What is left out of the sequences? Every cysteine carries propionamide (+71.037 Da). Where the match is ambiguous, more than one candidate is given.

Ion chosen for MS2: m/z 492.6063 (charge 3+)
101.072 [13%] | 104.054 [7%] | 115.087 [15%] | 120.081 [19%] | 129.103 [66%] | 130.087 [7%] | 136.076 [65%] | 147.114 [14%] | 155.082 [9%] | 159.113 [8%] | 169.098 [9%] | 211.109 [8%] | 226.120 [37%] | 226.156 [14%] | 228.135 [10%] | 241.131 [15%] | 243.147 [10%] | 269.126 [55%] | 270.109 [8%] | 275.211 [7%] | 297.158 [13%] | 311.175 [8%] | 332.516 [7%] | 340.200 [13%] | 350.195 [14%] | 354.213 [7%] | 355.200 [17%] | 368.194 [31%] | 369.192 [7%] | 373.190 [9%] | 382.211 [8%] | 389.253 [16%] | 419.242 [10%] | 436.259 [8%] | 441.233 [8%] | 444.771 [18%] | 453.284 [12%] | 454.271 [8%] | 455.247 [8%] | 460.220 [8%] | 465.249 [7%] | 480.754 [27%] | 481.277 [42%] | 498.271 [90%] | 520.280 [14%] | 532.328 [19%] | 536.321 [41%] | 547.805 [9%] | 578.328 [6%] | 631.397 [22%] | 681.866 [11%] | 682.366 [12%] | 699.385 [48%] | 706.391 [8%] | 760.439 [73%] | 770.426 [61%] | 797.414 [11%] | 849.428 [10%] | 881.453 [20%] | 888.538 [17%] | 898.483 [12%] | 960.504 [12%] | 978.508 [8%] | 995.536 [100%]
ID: LNT[-18.0106]AVPQAYFNKK, probable
Formula: C69H106N18O18 | Precursor mass error: +2.6 ppm | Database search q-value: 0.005 | Residues the ladder does not order: none
Ion assignments:
101.072 [13%] (imm(Q)) | 104.054 [7%] (?) | 115.087 [15%] (?) | 120.081 [19%] (imm(F)) | 129.103 [66%] (y1-H2O) | 130.087 [7%] (y1-NH3) | 136.076 [65%] (imm(Y)) | 147.114 [14%] (y1) | 155.082 [9%] (internal T[-18.0106]A) | 159.113 [8%] (?) | 169.098 [9%] (?) | 211.109 [8%] (b2-NH3) | 226.120 [37%] (internal PQ) | 226.156 [14%] (?) | 228.135 [10%] (b2) | 241.131 [15%] (?) | 243.147 [10%] (internal NK) | 269.126 [55%] (internal NT[-18.0106]A) | 270.109 [8%] (?) | 275.211 [7%] (y2) | 297.158 [13%] (internal PQA) | 311.175 [8%] (b3) | 332.516 [7%] (?) | 340.200 [13%] (?) | 350.195 [14%] (y5^2) | 354.213 [7%] (a4) | 355.200 [17%] (?) | 368.194 [31%] (internal NT[-18.0106]AV) | 369.192 [7%] (?) | 373.190 [9%] (?) | 382.211 [8%] (b4) | 389.253 [16%] (y3) | 419.242 [10%] (?) | 436.259 [8%] (?) | 441.233 [8%] (y7-NH3^2) | 444.771 [18%] (?) | 453.284 [12%] (a5) | 454.271 [8%] (?) | 455.247 [8%] (?) | 460.220 [8%] (internal PQAY) | 465.249 [7%] (?) | 480.754 [27%] (?) | 481.277 [42%] (b5) | 498.271 [90%] (y8^2) | 520.280 [14%] (?) | 532.328 [19%] (?) | 536.321 [41%] (y4) | 547.805 [9%] (y9^2) | 578.328 [6%] (b6) | 631.397 [22%] (?) | 681.866 [11%] (y12^2) | 682.366 [12%] (y5-NH3) | 699.385 [48%] (y5) | 706.391 [8%] (b7) | 760.439 [73%] (?) | 770.426 [61%] (y6) | 797.414 [11%] (?) | 849.428 [10%] (?) | 881.453 [20%] (y7-NH3) | 888.538 [17%] (?) | 898.483 [12%] (y7) | 960.504 [12%] (?) | 978.508 [8%] (y8-NH3) | 995.536 [100%] (y8)

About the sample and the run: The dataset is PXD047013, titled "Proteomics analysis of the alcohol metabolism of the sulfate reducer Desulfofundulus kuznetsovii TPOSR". Organism(s): Desulfofundulus sp. TPOSR. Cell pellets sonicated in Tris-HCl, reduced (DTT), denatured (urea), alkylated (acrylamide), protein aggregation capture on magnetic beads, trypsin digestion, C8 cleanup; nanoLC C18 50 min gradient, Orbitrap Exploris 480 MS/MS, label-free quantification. Sample details: strain: TPOSR (DSM 110707); genome: GCF_011393055.1; material: cells; treatment: lactate (20 mM) as electron donor; time: mid-exponential phase. The digest was prepared with trypsin. These are HCD spectra acquired on Orbitrap Exploris 480.